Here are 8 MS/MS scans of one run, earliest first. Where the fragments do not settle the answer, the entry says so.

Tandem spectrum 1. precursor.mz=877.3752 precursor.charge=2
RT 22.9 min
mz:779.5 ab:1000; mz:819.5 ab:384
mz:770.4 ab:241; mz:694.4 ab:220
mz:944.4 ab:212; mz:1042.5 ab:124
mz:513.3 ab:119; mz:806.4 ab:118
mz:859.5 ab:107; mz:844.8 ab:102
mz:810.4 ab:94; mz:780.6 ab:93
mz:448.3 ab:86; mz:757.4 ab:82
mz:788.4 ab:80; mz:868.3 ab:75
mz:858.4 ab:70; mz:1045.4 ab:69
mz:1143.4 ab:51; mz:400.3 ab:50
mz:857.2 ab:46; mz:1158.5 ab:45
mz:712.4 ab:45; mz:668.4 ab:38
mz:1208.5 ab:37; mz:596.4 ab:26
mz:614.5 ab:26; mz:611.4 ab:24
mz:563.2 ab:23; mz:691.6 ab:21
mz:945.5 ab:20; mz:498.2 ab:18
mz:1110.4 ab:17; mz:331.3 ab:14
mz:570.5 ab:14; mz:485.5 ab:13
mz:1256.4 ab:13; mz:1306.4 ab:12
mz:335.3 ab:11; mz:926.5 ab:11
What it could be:
1. [+229.1629]-TS[+79.9663]ITPSS[+79.9663]QDIC[+57.0215]R: about even
2. [+229.1629]-TS[+79.9663]ITPS[+79.9663]SQDIC[+57.0215]R: less likely
The peaks do not settle the modification site.
Fragment ions (top candidate): 448.3 [y3], 563.2 [y4], 858.4 [y6], 1042.5 [y8], 1143.4 [y9], 331.3 [b1], 498.2 [b2], 611.4 [b3], 712.4 [b4], 944.4 [y8-H3PO4], 1158.5 [y10-H3PO4], 400.3 [b2-H3PO4], 513.3 [b3-H3PO4], 614.5 [b4-H3PO4], 694.4 [b4-H2O], 1208.5 [b9-H3PO4], 868.3 [precursor-H2O²⁺], 945.5 [y8-H3PO4 isotope]

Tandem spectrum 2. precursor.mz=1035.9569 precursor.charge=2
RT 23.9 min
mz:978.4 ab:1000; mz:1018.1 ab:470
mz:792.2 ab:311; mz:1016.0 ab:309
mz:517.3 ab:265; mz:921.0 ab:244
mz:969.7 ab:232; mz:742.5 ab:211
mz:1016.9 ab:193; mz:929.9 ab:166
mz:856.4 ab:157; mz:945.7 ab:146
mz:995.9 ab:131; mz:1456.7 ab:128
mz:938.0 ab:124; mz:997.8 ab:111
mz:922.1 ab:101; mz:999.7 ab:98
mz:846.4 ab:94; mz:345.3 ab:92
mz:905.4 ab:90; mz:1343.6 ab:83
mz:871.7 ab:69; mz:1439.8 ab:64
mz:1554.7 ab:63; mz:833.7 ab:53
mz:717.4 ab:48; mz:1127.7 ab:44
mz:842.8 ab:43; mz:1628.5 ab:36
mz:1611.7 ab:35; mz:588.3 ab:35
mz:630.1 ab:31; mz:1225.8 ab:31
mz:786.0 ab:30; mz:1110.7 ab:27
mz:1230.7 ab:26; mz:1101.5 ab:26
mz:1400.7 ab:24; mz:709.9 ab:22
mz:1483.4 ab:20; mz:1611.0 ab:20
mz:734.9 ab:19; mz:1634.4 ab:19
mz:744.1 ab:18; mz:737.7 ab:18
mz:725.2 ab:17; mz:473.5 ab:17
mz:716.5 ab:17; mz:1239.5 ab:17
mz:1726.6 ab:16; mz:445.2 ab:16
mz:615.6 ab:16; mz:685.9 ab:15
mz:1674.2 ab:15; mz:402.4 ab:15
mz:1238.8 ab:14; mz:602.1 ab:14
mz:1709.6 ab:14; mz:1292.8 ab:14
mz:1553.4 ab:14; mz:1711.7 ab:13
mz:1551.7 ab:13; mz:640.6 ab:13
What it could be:
1. [+229.1629]-DGDAEEVRELGT[+79.9663]VEEN: almost certain
Error: -0.0 ppm
Fragment ions: 1225.8 [y10], 1554.7 [y13], 345.3 [b1], 517.3 [b3], 588.3 [b4], 717.4 [b5], 846.4 [b6], 945.7 [b7], 1101.5 [b8], 1230.7 [b9], 1343.6 [b10], 1400.7 [b11], 905.4 [b14²⁺], 630.1 [y6-H3PO4], 1127.7 [y10-H3PO4], 1456.7 [y13-H3PO4], 792.2 [b13-H3PO4²⁺], 856.4 [b14-H3PO4²⁺], 921.0 [b15-H3PO4²⁺], 742.5 [y12²⁺ or b12-H3PO4²⁺]

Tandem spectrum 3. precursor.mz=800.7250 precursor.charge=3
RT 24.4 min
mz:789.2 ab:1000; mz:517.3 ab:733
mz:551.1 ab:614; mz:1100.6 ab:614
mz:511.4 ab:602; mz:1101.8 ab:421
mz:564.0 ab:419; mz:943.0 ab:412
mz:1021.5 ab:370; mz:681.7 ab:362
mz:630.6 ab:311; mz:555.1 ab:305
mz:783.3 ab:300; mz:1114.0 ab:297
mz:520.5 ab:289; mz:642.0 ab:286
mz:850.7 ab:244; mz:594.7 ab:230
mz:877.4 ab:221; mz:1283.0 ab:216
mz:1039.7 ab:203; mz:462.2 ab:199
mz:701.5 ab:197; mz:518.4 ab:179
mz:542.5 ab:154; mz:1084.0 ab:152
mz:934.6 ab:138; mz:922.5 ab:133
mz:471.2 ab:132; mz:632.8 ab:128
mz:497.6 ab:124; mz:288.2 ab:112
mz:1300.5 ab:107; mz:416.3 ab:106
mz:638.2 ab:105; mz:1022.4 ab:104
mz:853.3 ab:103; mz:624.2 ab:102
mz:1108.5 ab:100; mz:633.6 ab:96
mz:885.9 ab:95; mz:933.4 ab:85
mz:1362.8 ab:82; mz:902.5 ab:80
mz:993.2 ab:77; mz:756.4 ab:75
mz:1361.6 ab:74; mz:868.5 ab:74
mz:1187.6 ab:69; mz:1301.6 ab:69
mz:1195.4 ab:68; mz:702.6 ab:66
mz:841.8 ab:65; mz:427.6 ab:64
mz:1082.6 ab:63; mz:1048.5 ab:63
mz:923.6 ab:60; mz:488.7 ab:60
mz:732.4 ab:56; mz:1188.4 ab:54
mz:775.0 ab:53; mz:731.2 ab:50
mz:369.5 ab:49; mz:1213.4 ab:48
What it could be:
1. [+229.1629]-TGSS[+79.9663]PNSVSSSPTNSAITQLR: more likely than not
2. [+229.1629]-TGS[+79.9663]SPNSVSSSPTNSAITQLR: less likely
3. [+229.1629]-T[+79.9663]GSSPNSVSSSPTNSAITQLR: less likely
The peaks do not settle the modification site.
Fragment ions (top candidate): 288.2 [y2], 416.3 [y3], 517.3 [y4], 630.6 [y5], 701.5 [y6], 902.5 [y8], 1100.6 [y10], 551.1 [y10²⁺], 1187.6 [y11], 594.7 [y11²⁺], 638.2 [y12²⁺], 1361.6 [y13], 681.7 [y13²⁺], 731.2 [y14²⁺], 853.3 [b6], 1039.7 [b8], 520.5 [b8²⁺], 564.0 [b9²⁺], 1213.4 [b10], 1300.5 [b11], 850.7 [b15²⁺], 885.9 [b16²⁺], 993.2 [b18²⁺], 1114.0 [b20²⁺], 1082.6 [y10-H2O], 624.2 [b4-H2O], 922.5 [b7-H2O], 1021.5 [b8-H2O], 1108.5 [b9-H2O], 933.4 [b17-H2O²⁺], 642.0 [b11-H2O²⁺ or b4], 518.4 [y4 isotope], 702.6 [y6 isotope], 923.6 [b7-H2O isotope], 1022.4 [b8-H2O isotope], 1101.8 [y10 isotope], 1188.4 [y11 isotope], 1301.6 [b11 isotope]

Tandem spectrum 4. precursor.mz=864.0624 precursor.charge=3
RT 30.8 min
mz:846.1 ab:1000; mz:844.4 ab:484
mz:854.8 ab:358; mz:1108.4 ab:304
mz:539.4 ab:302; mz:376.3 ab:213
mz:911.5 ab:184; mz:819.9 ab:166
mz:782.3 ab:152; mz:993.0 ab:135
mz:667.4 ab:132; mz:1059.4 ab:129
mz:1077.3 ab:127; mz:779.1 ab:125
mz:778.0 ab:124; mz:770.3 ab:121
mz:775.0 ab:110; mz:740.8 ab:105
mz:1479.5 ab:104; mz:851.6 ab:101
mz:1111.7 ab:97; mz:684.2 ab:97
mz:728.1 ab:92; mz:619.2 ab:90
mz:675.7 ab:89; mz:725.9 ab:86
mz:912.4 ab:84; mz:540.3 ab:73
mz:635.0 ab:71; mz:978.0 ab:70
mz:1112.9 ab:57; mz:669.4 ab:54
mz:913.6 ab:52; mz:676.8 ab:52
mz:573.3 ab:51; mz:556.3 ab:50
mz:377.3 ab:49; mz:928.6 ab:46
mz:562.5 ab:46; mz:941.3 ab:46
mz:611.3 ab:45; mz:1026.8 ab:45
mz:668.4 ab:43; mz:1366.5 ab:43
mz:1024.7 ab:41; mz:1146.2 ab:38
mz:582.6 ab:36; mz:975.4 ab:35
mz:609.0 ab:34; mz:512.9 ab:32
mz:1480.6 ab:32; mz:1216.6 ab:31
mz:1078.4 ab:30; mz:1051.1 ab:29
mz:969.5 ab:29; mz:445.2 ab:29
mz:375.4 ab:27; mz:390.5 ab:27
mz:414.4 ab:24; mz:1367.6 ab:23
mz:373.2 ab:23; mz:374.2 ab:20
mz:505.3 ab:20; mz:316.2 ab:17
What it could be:
1. [+229.1629]-TGS[+79.9663]NIS[+79.9663]GASSDISLDEQYK[+229.1629]: more likely than not
2. [+229.1629]-TGS[+79.9663]NISGAS[+79.9663]SDISLDEQYK[+229.1629]: less likely
3. [+229.1629]-T[+79.9663]GSNIS[+79.9663]GASSDISLDEQYK[+229.1629]: less likely
The peaks do not settle the modification site.
Fragment ions (top candidate): 376.3 [y1], 539.4 [y2], 667.4 [y3], 911.5 [y5], 1024.7 [y6], 512.9 [y6²⁺], 1111.7 [y7], 556.3 [y7²⁺], 669.4 [b4], 782.3 [b5], 1077.3 [b8], 582.6 [b9²⁺], 1366.5 [b11], 1479.5 [b12], 740.8 [b12²⁺], 1108.4 [b18²⁺], 969.5 [y16-H3PO4²⁺], 635.0 [b11-H3PO4²⁺], 775.0 [b13-H2O²⁺], 684.2 [b5-H3PO4 or b11²⁺], 1059.4 [b8-H2O or b18-H3PO4²⁺], 377.3 [y1 isotope], 540.3 [y2 isotope], 668.4 [y3 isotope], 912.4 [y5 isotope], 1078.4 [b8 isotope], 1367.6 [b11 isotope], 1480.6 [b12 isotope]

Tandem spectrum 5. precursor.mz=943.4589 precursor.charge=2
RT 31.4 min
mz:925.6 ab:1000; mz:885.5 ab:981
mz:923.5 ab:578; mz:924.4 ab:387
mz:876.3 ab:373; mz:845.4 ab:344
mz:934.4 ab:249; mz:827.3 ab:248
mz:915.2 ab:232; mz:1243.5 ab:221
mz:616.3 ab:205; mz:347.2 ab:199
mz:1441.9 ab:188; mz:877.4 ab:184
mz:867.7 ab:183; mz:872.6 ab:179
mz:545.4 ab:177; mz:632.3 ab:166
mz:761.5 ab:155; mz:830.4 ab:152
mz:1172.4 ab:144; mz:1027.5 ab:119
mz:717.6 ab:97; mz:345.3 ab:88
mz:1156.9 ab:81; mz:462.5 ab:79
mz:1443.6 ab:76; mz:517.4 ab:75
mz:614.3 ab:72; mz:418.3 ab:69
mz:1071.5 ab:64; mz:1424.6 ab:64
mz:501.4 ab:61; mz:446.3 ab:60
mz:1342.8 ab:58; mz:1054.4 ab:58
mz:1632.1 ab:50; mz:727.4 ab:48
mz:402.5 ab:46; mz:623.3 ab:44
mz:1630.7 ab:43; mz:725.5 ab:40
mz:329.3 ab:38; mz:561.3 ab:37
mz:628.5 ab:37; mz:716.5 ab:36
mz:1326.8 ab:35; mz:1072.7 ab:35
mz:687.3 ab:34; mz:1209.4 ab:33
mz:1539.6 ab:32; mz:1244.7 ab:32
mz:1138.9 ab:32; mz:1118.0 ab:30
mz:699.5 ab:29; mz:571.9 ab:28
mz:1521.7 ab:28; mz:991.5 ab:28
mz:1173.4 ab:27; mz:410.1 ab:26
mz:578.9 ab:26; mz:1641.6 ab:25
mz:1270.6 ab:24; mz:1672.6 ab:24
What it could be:
1. [+229.1629]-DTVATQLS[+79.9663]EAVDATR: almost certain
Error: -0.0 ppm
Fragment ions: 347.2 [y3], 462.5 [y4], 561.3 [y5], 632.3 [y6], 761.5 [y7], 1270.6 [y11], 345.3 [b1], 446.3 [b2], 545.4 [b3], 616.3 [b4], 717.6 [b5], 845.4 [b6], 1424.6 [b11], 1539.6 [b12], 329.3 [y3-H2O], 614.3 [y6-H2O], 830.4 [y8-H3PO4], 1071.5 [y10-H3PO4], 1172.4 [y11-H3PO4], 1243.5 [y12-H3PO4], 1342.8 [y13-H3PO4], 1443.6 [y14-H3PO4], 699.5 [b5-H2O], 827.3 [b6-H2O], 1027.5 [b8-H3PO4], 1156.9 [b9-H3PO4], 1326.8 [b11-H3PO4], 1441.9 [b12-H3PO4], 1521.7 [b12-H2O], 418.3 [a2], 517.4 [a3], 934.4 [precursor-H2O²⁺], 1072.7 [y10-H3PO4 isotope], 1173.4 [y11-H3PO4 isotope]

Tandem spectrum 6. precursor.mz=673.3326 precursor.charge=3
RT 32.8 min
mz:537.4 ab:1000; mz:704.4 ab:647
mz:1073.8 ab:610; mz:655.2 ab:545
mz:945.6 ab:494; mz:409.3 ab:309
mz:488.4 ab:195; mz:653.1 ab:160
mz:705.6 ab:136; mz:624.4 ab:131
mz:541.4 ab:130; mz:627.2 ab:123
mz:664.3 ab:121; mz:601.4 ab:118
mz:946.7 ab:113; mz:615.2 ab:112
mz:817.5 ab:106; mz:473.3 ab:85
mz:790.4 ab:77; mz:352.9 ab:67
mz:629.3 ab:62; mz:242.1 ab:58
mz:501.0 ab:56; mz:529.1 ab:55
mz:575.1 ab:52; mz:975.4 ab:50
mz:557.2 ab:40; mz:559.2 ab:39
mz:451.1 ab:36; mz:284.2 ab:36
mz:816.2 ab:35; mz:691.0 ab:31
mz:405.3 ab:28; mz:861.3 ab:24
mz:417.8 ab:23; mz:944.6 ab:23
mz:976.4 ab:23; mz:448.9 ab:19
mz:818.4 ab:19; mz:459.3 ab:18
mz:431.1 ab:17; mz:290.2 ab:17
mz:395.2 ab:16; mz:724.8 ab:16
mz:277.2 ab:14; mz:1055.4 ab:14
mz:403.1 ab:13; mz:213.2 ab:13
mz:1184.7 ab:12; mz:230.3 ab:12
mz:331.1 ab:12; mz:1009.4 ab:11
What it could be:
1. [+229.1629]-TPLYLQPDAYGS[+79.9663]LDR: highly likely
Error: -0.0 ppm
Fragment ions: 290.2 [y2], 627.2 [y5], 790.4 [y6], 861.3 [y7], 537.4 [y9²⁺], 601.4 [y10²⁺], 541.4 [b3], 704.4 [b4], 817.5 [b5], 409.3 [b5²⁺], 945.6 [b6], 473.3 [b6²⁺], 615.2 [b9²⁺], 975.4 [y9-H3PO4], 488.4 [y9-H3PO4²⁺], 816.2 [b13-H3PO4²⁺], 705.6 [b4 isotope], 818.4 [b5 isotope], 946.7 [b6 isotope]

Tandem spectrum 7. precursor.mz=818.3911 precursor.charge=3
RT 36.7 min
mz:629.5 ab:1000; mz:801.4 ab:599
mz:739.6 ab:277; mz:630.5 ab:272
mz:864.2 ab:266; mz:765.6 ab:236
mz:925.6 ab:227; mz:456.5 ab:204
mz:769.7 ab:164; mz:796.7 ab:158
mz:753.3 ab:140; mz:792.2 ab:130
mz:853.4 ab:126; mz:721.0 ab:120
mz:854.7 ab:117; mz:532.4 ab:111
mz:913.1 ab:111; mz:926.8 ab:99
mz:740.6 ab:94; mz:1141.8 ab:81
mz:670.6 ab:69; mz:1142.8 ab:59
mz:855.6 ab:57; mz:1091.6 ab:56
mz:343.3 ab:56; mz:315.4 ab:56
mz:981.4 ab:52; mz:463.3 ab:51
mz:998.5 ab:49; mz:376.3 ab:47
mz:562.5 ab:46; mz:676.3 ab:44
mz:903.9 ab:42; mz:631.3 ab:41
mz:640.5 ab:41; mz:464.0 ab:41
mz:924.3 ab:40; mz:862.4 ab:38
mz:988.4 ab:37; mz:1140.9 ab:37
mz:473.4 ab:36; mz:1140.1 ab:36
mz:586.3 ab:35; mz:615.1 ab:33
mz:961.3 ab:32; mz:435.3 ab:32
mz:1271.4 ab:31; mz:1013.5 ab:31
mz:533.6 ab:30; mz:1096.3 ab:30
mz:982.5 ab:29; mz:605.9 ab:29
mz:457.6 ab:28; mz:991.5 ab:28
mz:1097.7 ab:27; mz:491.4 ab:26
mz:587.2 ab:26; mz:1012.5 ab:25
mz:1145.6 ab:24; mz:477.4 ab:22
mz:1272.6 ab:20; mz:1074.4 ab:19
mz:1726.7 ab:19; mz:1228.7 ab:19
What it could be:
1. [+229.1629]-LLPSVWSESEDGAGS[+79.9663]PPPYR: almost certain
Error: +0.0 ppm
Fragment ions: 435.3 [y3], 532.4 [y4], 629.5 [y5], 853.4 [y7], 981.4 [y9], 491.4 [y9²⁺], 343.3 [b1], 456.5 [b2], 640.5 [b4], 739.6 [b5], 925.6 [b6], 1141.8 [b8], 1228.7 [b9], 765.6 [b12²⁺], 801.4 [b13²⁺], 1140.1 [b19²⁺], 998.5 [y10-H3PO4], 792.2 [b13-H2O²⁺], 864.2 [b15-H3PO4²⁺], 457.6 [b2 isotope], 630.5 [y5 isotope], 740.6 [b5 isotope], 982.5 [y9 isotope], 1142.8 [b8 isotope]

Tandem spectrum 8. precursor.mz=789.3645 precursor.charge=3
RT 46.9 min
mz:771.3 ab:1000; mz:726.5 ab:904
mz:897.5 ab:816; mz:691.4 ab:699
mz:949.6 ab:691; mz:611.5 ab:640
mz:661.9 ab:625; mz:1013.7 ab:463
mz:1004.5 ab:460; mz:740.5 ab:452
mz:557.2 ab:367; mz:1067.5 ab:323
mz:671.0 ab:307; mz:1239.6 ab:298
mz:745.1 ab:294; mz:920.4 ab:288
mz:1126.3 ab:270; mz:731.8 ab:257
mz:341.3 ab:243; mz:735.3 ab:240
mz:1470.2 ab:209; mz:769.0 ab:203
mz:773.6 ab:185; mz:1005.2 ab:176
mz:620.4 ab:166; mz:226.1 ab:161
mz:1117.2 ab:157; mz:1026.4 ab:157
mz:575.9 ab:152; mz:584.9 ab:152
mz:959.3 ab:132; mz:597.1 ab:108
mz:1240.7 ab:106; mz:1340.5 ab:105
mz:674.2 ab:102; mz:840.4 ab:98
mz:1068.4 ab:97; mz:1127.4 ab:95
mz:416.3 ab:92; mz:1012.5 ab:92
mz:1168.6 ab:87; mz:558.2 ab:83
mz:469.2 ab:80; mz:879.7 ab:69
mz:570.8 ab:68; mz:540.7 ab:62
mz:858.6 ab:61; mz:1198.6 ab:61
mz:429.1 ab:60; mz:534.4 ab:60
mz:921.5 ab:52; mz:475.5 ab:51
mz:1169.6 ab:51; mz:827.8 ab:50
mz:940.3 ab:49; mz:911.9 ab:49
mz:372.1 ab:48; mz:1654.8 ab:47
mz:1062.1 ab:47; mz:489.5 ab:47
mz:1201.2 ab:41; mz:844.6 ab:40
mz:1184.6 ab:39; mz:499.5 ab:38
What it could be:
1. [+229.1629]-SVLEDFFTATEGQY[+79.9663]QPQP: almost certain
Error: -0.1 ppm
Fragment ions: 341.3 [y3], 469.2 [y4], 840.4 [y6], 897.5 [y7], 1026.4 [y8], 1198.6 [y10], 416.3 [b2], 773.6 [b5], 920.4 [b6], 1067.5 [b7], 534.4 [b7²⁺], 1168.6 [b8], 584.9 [b8²⁺], 1239.6 [b9], 620.4 [b9²⁺], 1340.5 [b10], 671.0 [b10²⁺], 735.3 [b11²⁺], 1654.8 [b13], 949.6 [b14²⁺], 1013.7 [b15²⁺], 1062.1 [b16²⁺], 1126.3 [b17²⁺], 226.1 [y2-H2O], 611.5 [b9-H2O²⁺], 661.9 [b10-H2O²⁺], 726.5 [b11-H2O²⁺], 1004.5 [b15-H2O²⁺], 1117.2 [b17-H2O²⁺], 921.5 [b6 isotope], 1068.4 [b7 isotope], 1169.6 [b8 isotope], 1240.7 [b9 isotope]

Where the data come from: The specimen is from Homo sapiens. Sample details: strain: ALL-5 primary acute lymphoblastic leukemia cells; material: cells (G1 phase, elutriated); health: acute lymphoblastic leukemia; medium: Iscove's Modified Dulbecco's Medium with supplements; extract: phosphopeptide enriched (TiO2 and Fe-NTA). Cleavage enzyme: trypsin. Note that the instrument was Orbitrap Fusion Lumos. The fragment scans are low resolution (about ±0.5 m/z).